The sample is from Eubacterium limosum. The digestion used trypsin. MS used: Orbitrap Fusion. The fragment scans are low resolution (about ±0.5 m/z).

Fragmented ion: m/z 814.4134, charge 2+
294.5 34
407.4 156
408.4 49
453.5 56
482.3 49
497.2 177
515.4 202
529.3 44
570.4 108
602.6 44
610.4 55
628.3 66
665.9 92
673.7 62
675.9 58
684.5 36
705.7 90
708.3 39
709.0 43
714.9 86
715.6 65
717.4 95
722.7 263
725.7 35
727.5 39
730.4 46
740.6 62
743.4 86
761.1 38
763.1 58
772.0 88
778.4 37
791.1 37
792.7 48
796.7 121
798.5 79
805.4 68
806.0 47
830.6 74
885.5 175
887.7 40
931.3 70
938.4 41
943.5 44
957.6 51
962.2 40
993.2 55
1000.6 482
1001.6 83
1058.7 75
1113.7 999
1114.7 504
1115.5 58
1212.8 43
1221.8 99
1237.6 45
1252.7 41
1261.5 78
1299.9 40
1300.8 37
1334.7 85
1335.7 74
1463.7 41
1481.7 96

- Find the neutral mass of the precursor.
  The expression (m/z − 1.00728) × 2 evaluates to 1626.812 Da.

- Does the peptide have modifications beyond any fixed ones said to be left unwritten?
  No, nothing to report.

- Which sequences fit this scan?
  AEQSVLDSLDYLFK
Chance of being right: 99%

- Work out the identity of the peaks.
  y3: 407.4
y4: 570.4
y6: 798.5
y7: 885.5
y8: 1000.6
y9: 1113.7
y10: 1212.8
y11: 1299.9
b5: 515.4
b6: 628.3
b7: 743.4
b8: 830.6
b9: 943.5
b10: 1058.7
b11: 1221.8
b12: 1334.7
b13: 1481.7
y12-H2O++: 705.7
b5-H2O: 497.2
b6-H2O: 610.4
y3 13C: 408.4
y8 13C: 1001.6
y9 13C: 1114.7
y11 13C: 1300.8
b12 13C: 1335.7